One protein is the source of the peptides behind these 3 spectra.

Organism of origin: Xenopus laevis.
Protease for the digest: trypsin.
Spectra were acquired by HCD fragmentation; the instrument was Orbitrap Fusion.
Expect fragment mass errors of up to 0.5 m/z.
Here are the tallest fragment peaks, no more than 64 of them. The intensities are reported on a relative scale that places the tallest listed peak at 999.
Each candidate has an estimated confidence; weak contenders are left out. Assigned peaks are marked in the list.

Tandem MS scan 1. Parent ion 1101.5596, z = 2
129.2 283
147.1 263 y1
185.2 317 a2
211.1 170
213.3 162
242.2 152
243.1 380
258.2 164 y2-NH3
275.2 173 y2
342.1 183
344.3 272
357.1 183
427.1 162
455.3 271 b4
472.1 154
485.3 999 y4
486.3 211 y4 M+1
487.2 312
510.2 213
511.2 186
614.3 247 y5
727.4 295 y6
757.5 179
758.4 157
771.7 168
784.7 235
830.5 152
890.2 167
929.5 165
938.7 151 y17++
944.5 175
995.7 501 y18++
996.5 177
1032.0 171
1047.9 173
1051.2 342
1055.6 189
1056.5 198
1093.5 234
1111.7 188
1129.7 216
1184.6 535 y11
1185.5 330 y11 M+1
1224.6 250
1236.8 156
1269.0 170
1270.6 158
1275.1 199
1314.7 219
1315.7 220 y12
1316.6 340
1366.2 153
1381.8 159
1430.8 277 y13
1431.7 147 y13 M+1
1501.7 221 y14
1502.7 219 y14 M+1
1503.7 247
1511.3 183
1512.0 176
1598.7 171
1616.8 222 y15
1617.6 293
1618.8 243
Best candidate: LVNQMDADMGGTEILEPLKK
Estimated confidence: very high, 99%

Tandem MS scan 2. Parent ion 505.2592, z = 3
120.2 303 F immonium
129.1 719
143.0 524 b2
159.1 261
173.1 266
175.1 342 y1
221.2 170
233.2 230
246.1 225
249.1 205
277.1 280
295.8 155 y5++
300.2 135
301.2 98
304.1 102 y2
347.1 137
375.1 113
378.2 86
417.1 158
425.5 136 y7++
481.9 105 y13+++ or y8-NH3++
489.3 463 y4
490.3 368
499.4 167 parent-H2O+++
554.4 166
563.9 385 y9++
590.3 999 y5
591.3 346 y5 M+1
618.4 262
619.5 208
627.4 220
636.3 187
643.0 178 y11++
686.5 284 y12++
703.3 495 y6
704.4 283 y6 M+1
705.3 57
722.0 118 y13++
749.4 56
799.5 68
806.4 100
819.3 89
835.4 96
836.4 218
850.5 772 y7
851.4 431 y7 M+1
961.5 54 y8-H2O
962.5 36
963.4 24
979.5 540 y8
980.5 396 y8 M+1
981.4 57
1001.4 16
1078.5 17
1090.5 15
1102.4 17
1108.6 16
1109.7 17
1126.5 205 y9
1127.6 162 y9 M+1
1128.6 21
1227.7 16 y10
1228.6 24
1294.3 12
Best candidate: AASGTFEFITGKER
Estimated confidence: very high, 99%

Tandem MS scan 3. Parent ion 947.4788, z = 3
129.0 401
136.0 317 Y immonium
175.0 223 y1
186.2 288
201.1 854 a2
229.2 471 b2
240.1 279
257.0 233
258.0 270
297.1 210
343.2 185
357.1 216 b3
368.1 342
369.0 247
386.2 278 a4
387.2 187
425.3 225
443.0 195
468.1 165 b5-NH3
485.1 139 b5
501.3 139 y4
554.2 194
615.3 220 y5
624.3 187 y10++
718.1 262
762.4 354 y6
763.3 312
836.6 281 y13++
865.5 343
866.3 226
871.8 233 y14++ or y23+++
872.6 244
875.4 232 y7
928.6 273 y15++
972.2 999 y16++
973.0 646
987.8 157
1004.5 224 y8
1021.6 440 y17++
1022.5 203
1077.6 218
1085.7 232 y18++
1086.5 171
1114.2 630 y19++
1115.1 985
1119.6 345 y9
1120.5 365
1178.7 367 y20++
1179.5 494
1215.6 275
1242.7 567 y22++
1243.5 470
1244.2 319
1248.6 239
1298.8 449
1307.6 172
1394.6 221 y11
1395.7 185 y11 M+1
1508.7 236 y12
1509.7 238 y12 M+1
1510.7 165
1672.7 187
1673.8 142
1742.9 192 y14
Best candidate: VEQGAEGQVSLAYNFKDEIFNNVLR
Estimated confidence: very high, 99%

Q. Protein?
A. MGC83495 protein (vwa5a.2.L, Q6IND5).

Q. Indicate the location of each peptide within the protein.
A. LVNQMDADMGGTEILEPLKK (355-374), AASGTFEFITGKER (435-448), VEQGAEGQVSLAYNFKDEIFNNVLR (506-530).

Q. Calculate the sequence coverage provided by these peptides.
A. Coverage by residue: 59 of 861 (7%).